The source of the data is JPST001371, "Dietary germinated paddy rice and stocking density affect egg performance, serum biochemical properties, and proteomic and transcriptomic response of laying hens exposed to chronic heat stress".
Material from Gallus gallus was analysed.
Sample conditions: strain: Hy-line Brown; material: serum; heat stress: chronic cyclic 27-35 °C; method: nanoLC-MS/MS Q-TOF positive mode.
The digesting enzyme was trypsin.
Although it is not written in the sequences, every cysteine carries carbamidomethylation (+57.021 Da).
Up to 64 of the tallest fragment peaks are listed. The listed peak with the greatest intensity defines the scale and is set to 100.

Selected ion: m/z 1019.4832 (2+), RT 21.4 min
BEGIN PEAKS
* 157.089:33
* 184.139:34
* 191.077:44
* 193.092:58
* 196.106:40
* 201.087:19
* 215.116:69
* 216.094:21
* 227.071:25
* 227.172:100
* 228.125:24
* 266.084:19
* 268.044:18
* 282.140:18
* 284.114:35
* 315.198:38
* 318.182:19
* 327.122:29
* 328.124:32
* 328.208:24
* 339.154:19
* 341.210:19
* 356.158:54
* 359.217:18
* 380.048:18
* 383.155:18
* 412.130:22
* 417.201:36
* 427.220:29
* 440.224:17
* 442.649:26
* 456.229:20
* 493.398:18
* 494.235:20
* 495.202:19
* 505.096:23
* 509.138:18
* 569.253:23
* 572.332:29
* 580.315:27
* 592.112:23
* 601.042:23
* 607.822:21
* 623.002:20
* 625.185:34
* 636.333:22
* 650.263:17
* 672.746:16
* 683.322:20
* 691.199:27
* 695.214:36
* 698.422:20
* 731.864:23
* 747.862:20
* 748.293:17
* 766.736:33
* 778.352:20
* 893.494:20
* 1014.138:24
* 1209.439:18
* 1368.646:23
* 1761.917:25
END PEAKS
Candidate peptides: no peptide assigned